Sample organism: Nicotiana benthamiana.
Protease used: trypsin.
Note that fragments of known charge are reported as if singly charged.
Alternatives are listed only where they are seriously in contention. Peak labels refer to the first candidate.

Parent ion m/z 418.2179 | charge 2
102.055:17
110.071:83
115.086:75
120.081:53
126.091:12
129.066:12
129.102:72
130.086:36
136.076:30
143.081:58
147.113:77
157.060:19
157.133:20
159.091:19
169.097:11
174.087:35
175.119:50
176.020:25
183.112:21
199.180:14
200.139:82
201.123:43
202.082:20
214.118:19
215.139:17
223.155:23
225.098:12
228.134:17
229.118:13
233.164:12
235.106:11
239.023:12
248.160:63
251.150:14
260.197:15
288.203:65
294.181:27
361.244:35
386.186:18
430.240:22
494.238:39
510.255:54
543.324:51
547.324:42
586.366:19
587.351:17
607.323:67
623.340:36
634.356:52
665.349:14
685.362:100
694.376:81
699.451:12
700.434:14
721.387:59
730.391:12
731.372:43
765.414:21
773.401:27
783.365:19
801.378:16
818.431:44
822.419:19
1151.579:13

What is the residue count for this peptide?
The peptide is 7 residues long.

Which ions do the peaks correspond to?
y1 +K 147.113; y2 +T 248.160; y3 +L 361.244; y4 +W 547.324; y5 +S 634.356; y6 +S 721.387; b2 +NS 202.082; y1-H2O 129.102; y1-NH3 130.086; a2 174.087; imm(W) 159.091

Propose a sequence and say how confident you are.
NSSWLTK - 99%

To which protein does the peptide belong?
Mucin-19 isoform X1 (LOC104210406, A0A1U7UXY6, Nicotiana sylvestris), residues 47 to 53 (other genes whose proteins hold it: 3).

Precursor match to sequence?
Since the calculated m/z is 418.2191, the error works out to -2.8 ppm.

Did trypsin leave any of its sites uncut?
None.

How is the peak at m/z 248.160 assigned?
m/z 248.160: y2, the last 2 residues (TK), charge 1+.